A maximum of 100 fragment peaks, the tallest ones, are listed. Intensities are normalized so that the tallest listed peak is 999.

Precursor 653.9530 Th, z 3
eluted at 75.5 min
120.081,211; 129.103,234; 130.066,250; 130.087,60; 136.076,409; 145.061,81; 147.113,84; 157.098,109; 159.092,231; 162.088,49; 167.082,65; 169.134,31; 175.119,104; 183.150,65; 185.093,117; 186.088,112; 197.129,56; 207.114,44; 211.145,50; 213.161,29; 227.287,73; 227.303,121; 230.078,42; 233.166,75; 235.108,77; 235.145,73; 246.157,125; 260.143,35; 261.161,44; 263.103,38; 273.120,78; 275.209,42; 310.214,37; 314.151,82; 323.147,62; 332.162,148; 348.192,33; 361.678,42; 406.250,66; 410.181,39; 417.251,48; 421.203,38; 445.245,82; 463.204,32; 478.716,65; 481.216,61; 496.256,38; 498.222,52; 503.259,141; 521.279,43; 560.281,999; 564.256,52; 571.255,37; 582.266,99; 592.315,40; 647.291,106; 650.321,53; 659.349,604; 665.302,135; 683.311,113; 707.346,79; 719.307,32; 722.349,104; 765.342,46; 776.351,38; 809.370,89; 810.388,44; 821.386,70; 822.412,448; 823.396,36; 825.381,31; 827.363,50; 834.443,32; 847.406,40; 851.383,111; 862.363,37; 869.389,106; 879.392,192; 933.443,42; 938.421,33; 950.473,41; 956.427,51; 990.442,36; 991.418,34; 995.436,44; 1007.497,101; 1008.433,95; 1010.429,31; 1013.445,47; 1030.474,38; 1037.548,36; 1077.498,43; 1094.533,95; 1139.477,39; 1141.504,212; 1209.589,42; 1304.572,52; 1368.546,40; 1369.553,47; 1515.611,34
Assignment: PSFIFDNMENDEDMKK, very strong, 99%
Molecular formula: C84H126N20O30S2; Precursor error: -0.9 ppm; Backbone bonds with an ion: 14 of 15; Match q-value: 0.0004; Residues whose order the peaks leave open: P1-S2
Peak assignments: 147.113: y(1); 275.209: y(2); 406.250: y(3); 521.279: y(4); 650.321: y(5); 765.342: y(6); 879.392: y(7); 1008.433: y(8); 1139.477: y(9); 1368.546: y(11); 1515.611: y(12); 185.093: b(2); 332.162: b(3); 445.245: b(4); 592.315: b(5); 707.346: b(6); 821.386: b(7); 129.103: y(1)-H2O; 130.087: y(1)-NH3; 862.363: y(7)-NH3; 167.082: b(2)-H2O; 314.151: b(3)-H2O; 157.098: a(2); 417.251: a(4); 348.192: internal-SFI; 120.081: immonium F; 1369.553: y(11)+i

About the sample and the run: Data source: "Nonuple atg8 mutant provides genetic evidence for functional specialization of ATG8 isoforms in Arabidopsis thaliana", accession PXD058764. Material from Arabidopsis thaliana was analysed. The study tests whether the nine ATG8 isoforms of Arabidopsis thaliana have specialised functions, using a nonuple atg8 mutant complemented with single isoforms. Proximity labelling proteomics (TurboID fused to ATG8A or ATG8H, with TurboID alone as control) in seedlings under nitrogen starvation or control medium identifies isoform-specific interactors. The sample: strain: Col-0; material: seedlings, 7-day-old; extract: streptavidin pull-down of biotinylated proteins, on-bead trypsin digest. Protease: trypsin. Instrument and fragmentation method: Orbitrap Exploris 480, HCD.